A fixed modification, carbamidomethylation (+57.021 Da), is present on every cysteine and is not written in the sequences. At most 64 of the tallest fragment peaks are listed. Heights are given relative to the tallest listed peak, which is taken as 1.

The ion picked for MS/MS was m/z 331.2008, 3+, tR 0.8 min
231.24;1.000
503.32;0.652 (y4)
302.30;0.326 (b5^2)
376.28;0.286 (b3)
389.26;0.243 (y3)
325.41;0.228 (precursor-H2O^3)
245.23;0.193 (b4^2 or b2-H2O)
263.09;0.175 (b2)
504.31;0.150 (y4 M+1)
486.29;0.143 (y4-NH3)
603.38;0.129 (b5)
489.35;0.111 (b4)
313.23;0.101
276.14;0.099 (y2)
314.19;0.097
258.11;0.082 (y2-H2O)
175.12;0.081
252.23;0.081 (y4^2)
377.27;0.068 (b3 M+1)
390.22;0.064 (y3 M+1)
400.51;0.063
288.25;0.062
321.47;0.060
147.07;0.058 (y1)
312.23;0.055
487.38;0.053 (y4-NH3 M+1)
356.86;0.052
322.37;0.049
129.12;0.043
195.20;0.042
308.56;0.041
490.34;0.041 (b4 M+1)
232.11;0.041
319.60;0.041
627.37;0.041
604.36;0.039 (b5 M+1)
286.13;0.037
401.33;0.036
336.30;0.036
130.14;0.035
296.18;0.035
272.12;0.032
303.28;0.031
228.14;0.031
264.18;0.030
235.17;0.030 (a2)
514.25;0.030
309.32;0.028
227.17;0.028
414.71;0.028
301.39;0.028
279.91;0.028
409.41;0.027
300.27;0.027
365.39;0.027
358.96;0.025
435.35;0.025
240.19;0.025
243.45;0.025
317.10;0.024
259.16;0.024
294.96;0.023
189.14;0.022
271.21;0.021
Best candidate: [Delta:H(2)C(2)]-VHIINLEK [high, 85%]; alternatively something unlisted [very low, 15%]
Calculated monoisotopic mass: 990.5862 Da; Precursor mass error: -5.7 ppm; Explained intensity: 55%; Backbone bonds with an ion: 6 of 7

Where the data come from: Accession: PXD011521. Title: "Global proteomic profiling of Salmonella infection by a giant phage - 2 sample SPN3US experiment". Proteolysis: trypsin. MS/MS acquired on LTQ Orbitrap Velos. MS2 resolution: low (0.5 m/z tolerance).